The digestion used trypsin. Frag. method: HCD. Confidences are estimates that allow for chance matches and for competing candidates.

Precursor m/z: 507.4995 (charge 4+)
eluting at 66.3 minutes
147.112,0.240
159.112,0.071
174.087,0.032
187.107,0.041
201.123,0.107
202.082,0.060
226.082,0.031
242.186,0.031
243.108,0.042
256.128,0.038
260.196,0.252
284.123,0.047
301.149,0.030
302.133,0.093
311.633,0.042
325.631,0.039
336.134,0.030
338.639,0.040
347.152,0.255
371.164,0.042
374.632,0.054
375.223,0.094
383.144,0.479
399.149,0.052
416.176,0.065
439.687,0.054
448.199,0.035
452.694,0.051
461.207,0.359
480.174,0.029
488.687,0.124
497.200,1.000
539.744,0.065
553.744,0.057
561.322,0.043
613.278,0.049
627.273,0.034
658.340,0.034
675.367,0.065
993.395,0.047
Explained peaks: {"y1": 147.112, "b2-NH3": 226.082, "y2-H2O": 242.186, "b2": 243.108, "y2": 260.196, "internal-SVD-H2O": 284.123, "internal-VNS": 301.149, "internal-SVD": 302.133, "b3": 371.164, "y3": 375.223, "internal-NSVD": 416.176, "y5": 561.322, "y6-NH3": 658.340, "y6": 675.367, "b8": 993.395}
Suggested sequence: NQQLQDLDLFVNSVDLK, carrying a calcium ion in place of two protons (+37.947 Da) at an undetermined site - possible, 45%; or NQQLQDLDIFVNSVDIK with a calcium ion in place of two protons (+37.947 Da); the site is not settled - possible, 45%
Observed mass: 2025.969 Da